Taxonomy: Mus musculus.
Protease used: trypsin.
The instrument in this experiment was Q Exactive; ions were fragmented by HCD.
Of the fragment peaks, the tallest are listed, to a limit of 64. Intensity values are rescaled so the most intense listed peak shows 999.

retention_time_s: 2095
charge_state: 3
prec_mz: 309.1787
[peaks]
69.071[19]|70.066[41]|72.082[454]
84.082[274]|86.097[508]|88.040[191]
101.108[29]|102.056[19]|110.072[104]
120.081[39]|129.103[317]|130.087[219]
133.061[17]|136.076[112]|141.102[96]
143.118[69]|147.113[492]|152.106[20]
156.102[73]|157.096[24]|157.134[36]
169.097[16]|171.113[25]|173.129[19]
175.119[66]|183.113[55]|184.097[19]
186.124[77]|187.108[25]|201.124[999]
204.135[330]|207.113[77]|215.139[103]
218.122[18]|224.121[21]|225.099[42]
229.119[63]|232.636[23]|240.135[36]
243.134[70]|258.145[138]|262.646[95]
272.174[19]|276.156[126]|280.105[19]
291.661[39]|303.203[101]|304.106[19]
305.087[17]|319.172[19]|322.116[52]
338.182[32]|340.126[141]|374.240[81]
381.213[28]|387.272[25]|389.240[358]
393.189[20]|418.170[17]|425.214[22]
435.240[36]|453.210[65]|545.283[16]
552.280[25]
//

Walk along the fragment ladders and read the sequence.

Precursor record: m/z 309.1787 | charge 3+ | neutral mass 924.514 Da.

For the y series, read from the C-terminus and start from water plus a proton (19.018):
y1 147.113: +128.095 = K
y2 204.135: +57.022 = G
y3 303.203: +99.068 = V
y4 374.240: +71.037 = A
MH+ exceeds the last y ion by 551.28, corresponding to an unread stretch

With a proton (1.007) as the starting point, the b ladder from the N-terminus reads:
b? 340.126: +339.119 = an unread stretch
b? 453.210: +113.084 = L/I
b? 552.280: +99.070 = V

Combined: <gap 339.119>LVAVGK. These steps give only the mass of each gap. Any L could be I.

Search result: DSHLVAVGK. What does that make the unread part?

DSH accounts for the 339.119 gap (calc. 339.118).
Peptide mass: 924.503 Da (calculated).

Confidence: 90%
Fragment assignments:
m/z 147.113: y1+
m/z 204.135: y2+
m/z 303.203: y3+
m/z 152.106: y3++
m/z 374.240: y4+
m/z 340.126: b3+
m/z 453.210: b4+
m/z 552.280: b5+
m/z 129.103: y1-H2O+
m/z 130.087: y1-NH3+
m/z 186.124: y2-H2O+
m/z 187.108: y2-NH3+
m/z 322.116: b3-H2O+
m/z 88.040: a1+
m/z 425.214: a4+
m/z 143.118: internal VA-CO
m/z 157.096: internal VG
m/z 171.113: internal VA
m/z 225.099: internal SH
m/z 338.182: internal SHL
m/z 72.082: imm V
m/z 84.082: imm K-NH3
m/z 86.097: imm L/I
m/z 101.108: imm K
m/z 110.072: imm H